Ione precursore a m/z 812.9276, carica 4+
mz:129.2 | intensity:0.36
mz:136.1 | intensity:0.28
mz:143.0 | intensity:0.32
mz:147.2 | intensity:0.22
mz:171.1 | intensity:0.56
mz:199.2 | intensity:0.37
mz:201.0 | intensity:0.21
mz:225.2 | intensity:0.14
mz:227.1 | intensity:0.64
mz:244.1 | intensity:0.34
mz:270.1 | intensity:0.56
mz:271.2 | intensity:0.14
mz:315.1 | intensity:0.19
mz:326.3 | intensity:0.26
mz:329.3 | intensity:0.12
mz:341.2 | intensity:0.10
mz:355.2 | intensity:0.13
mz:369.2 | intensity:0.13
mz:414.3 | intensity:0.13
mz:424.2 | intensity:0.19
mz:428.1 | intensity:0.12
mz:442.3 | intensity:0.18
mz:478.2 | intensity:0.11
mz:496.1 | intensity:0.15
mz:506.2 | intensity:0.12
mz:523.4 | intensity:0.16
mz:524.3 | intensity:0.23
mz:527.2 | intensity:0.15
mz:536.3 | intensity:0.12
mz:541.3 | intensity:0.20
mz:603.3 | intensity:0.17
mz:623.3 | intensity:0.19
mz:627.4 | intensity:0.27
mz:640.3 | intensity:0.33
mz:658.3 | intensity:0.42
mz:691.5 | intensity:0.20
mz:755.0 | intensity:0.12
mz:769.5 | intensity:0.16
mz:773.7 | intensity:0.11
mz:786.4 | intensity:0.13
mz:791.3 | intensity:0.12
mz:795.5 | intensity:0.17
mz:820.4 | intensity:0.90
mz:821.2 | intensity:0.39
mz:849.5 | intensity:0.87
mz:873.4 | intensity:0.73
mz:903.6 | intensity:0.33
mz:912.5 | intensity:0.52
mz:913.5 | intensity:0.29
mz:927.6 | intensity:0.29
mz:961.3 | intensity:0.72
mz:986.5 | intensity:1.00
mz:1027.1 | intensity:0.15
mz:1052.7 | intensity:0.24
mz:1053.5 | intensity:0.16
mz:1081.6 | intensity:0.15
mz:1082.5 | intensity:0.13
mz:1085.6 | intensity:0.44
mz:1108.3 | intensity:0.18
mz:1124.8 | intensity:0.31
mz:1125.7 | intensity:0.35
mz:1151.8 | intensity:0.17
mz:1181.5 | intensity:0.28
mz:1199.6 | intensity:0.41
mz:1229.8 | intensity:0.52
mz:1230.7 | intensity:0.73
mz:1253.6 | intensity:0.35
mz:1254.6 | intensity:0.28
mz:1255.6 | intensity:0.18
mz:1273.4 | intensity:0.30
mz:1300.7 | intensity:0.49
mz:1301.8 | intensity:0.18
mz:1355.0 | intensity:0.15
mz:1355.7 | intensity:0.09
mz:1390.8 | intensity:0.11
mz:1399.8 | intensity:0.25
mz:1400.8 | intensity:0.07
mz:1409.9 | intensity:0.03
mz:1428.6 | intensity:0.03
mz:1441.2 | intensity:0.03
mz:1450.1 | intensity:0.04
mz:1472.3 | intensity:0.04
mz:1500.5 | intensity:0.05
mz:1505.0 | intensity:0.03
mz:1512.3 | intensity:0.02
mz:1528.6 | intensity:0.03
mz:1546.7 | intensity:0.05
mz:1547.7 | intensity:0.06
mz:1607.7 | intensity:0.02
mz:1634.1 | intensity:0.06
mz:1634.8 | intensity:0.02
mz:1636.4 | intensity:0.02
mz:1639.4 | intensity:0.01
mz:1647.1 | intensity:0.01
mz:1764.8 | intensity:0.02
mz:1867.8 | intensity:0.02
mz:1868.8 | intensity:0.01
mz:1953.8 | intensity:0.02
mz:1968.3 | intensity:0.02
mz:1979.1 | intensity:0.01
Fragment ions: y1 +K 147.2 | y2 +P 244.1 | y8 912.5 | y11 +PED 1253.6 | y11++ 627.4 | y12++ +K 691.5 | y18++ 1052.7 | y20++ +GS 1124.8 | y21++ +L 1181.5 | y22++ +P 1229.8 | y23++ +S 1273.4 | y24++ +Y 1355.0 | y24+++ 903.6 | y26++ +TA 1441.2 | y28+++ +VV 1027.1 | b2 +GI 171.1 | b3 +V 270.1 | b4 +V 369.2 | b6 +TA 541.3 | b8 +YS 791.3 | y1-H2O 129.2 | y2-NH3 227.1 | y3-H2O 355.2 | a2 143.0 | a4 341.2 | a5 442.3 | y22+++ or y14++ 820.4 | imm(Y) 136.1 | y8 13C 913.5 | y11 13C 1254.6
Candidate sequences:
* GIVVTAYSPLGSPDRPWAKPEDPSLLEEPK (99%)
Chemical formula: C148H230N36O46; Backbone bonds with an ion: 14 of 29; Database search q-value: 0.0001; From protein: aldose reductase (akr1b1.L, A0A8J0TWM1); Protein positions: 206-235; Protein's organism: Xenopus laevis; Measured neutral mass: 3247.681 Da; Residues the ladder does not order: G1-I2, T5-A6, G11-S12, P13-A18, P20-D22, P23-E28

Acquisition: Sample source (organism): Xenopus laevis. Recorded for this sample: material: egg extract; extract: biotinylated H3.3 N-terminal tail peptide pull-down, streptavidin beads. Digestion enzyme: trypsin. MS instrument: Orbitrap Fusion | fragmentation: HCD. Fragment tolerance: 0.5 m/z.